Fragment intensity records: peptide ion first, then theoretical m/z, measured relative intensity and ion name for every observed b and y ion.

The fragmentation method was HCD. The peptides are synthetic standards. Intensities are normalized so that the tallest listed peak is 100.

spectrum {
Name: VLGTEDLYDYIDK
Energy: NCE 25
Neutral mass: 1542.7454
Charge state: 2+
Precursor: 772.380
Peak m/z	RA	ion
147.113	3.9	y1
213.160	39.9	b2
262.140	11.5	y2
270.181	8.5	b3
371.229	5.7	b4
375.224	5.2	y3
500.271	2.4	b5
538.287	10.1	y4
587.269	1.6	y9(2+)
615.298	2.7	b6
637.793	2.9	y10(2+)
653.314	12.6	y5
666.304	3.7	y11(2+)
722.846	22.5	y12(2+)
728.383	2.0	b7
816.377	25.3	y6
891.446	1.3	b8
929.461	11.5	y7
1006.473	2.0	b9
1044.488	25.2	y8
1169.536	1.7	b10
1173.531	22.8	y9
1274.579	11.0	y10
1282.620	0.9	b11
1331.600	100.0	y11
1397.647	0.9	b12
1444.684	5.0	y12
}

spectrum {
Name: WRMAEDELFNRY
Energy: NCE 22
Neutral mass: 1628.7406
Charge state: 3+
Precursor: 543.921
Peak m/z	RA	ion
182.081	3.2	y1
237.618	0.2	b3(2+)
273.136	0.2	b4(2+)
300.150	14.0	y4(2+)
337.658	1.7	b5(2+)
338.182	2.4	y2
343.188	1.6	b2
356.692	12.3	y5(2+)
395.171	6.9	b6(2+)
421.214	0.9	y6(2+)
452.225	34.6	y3
459.692	22.4	b7(2+)
474.228	0.8	b3
478.727	1.0	y7(2+)
516.234	15.8	b8(2+)
543.249	3.5	y8(2+)
545.265	3.3	b4
589.769	2.7	b9(2+)
599.294	100.0	y4
644.287	0.2	y10(2+)
646.790	0.4	b10(2+)
674.308	8.9	b5
712.378	23.5	y5
722.338	1.0	y11(2+)
724.841	4.9	b11(2+)
789.335	10.3	b6
841.420	3.0	y6
918.377	48.5	b7
956.447	2.2	y7
1031.462	12.9	b8
1085.490	0.2	y8
}

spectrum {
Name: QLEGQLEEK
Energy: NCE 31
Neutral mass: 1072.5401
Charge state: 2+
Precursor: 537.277
Peak m/z	RA	ion
147.113	25.9	y1
242.150	13.1	b2
276.155	44.3	y2
371.193	4.0	b3
405.198	30.9	y3
428.214	14.1	b4
473.248	0.5	y8(2+)
518.282	47.5	y4
646.341	9.7	y5
703.362	100.0	y6
832.405	95.6	y7
927.442	3.3	b8
945.489	14.6	y8
}

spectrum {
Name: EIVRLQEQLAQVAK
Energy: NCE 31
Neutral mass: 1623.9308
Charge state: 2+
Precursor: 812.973
Peak m/z	RA	ion
147.113	45.2	y1
218.150	100.0	y2
243.134	10.3	b2
317.218	51.8	y3
342.202	2.6	b3
445.277	27.2	y4
498.303	10.5	b4
498.777	52.4	b8(2+)
516.314	27.8	y5
555.319	67.6	b9(2+)
590.838	57.7	b10(2+)
611.388	5.7	b5
629.398	9.3	y6
642.375	2.0	y11(2+)
654.867	31.4	b11(2+)
691.909	5.5	y12(2+)
704.401	24.9	b12(2+)
739.446	18.4	b6
739.920	3.7	b13(2+)
748.451	13.3	y13(2+)
757.457	9.4	y7
868.489	27.4	b7
886.499	8.5	y8
996.547	43.6	b8
1014.558	4.4	y9
1109.631	33.1	b9
1127.642	6.4	y10
1180.668	65.4	b10
1308.727	56.7	b11
1407.795	37.0	b12
1478.833	22.0	b13
}

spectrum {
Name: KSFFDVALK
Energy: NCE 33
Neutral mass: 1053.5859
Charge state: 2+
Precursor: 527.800
Peak m/z	RA	ion
147.113	54.1	y1
216.134	9.8	b2
260.197	33.4	y2
313.153	0.5	b5(2+)
331.234	34.0	y3
362.687	0.6	b6(2+)
363.203	3.2	b3
420.237	0.5	y7(2+)
430.302	35.1	y4
510.271	4.8	b4
545.329	15.9	y5
625.298	19.8	b5
692.398	29.2	y6
724.366	16.7	b6
795.404	28.3	b7
839.466	48.1	y7
908.488	15.4	b8
926.498	100.0	y8
}

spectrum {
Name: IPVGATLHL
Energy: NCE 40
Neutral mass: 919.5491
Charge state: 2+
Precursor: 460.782
Peak m/z	RA	ion
132.102	1.0	y1
211.144	12.6	b2
269.161	100.0	y2
310.213	1.3	b3
355.713	0.4	y7(2+)
367.234	1.2	b4
382.245	11.6	y3
395.235	1.9	b8(2+)
404.240	9.6	y8(2+)
438.271	0.7	b5
483.293	6.6	y4
539.319	8.1	b6
554.330	3.4	y5
611.351	46.1	y6
710.420	24.6	y7
789.462	0.6	b8
807.472	5.1	y8
}

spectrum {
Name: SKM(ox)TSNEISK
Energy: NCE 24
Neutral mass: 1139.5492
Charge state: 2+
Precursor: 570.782
Peak m/z	RA	ion
147.113	12.2	y1
216.134	73.6	b2
234.145	30.2	y2
347.229	7.3	y3
363.170	11.6	b3
454.213	3.6	b8(2+)
463.218	3.6	y8(2+)
464.217	5.0	b4
476.271	2.8	y4
527.266	16.2	y9(2+)
551.249	2.8	b5
590.314	6.0	y5
677.346	12.9	y6
778.394	49.1	y7
794.335	7.1	b7
907.419	15.9	b8
925.430	100.0	y8
994.451	10.0	b9
}

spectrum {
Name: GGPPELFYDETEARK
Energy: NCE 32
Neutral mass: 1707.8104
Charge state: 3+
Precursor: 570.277
Peak m/z	RA	ion
115.050	5.3	b2
147.113	14.7	y1
212.103	12.1	b3
302.674	9.1	y5(2+)
309.156	3.6	b4
367.196	6.3	y6(2+)
374.251	16.0	y3
424.709	6.4	y7(2+)
503.294	15.6	y4
506.241	6.3	y8(2+)
551.282	2.7	b6
579.775	8.3	y9(2+)
604.341	22.2	y5
636.317	14.9	y10(2+)
698.351	2.8	b7
700.838	9.8	y11(2+)
733.384	19.3	y6
749.365	100.0	y12(2+)
797.891	22.3	y13(2+)
848.411	22.2	y7
1011.474	21.6	y8
1158.543	16.6	y9
1271.627	11.2	y10
}

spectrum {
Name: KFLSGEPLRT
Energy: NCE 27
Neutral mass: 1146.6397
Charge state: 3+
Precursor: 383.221
Peak m/z	RA	ion
120.066	4.0	y1
243.655	54.4	y4(2+)
276.167	8.0	y2
276.171	8.0	b2
389.251	30.0	y3
389.255	30.0	b3
476.287	4.6	b4
486.303	100.0	y4
533.308	28.5	b5
615.346	0.8	y5
662.351	9.9	b6
672.367	1.4	y6
759.400	0.5	y7
759.404	0.5	b7
}

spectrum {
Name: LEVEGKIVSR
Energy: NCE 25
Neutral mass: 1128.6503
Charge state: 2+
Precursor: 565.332
Peak m/z	RA	ion
175.119	3.9	y1
243.134	54.3	b2
262.151	5.5	y2
330.214	2.1	y6(2+)
342.202	13.2	b3
361.219	8.1	y3
394.735	7.3	y7(2+)
444.269	100.0	y8(2+)
471.245	11.1	b4
474.303	15.0	y4
508.790	27.1	y9(2+)
528.266	1.7	b5
602.398	6.5	y5
656.361	3.3	b6
659.420	33.1	y6
769.445	4.4	b7
788.462	30.7	y7
868.514	2.2	b8
887.531	29.4	y8
955.546	1.4	b9
1016.573	2.4	y9
}

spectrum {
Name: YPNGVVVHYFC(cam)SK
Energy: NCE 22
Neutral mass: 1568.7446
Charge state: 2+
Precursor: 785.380
Peak m/z	RA	ion
261.123	11.9	b2
394.175	12.3	y3
531.256	25.1	b5
541.244	15.1	y4
630.325	24.0	b6
655.322	46.9	y11(2+)
703.848	100.0	y12(2+)
729.393	18.8	b7
841.366	36.1	y6
866.452	14.9	b8
940.435	32.8	y7
1029.515	12.3	b9
1039.503	56.6	y8
1176.584	10.6	b10
1195.593	21.1	y10
1309.636	24.4	y11
1336.614	11.5	b11
}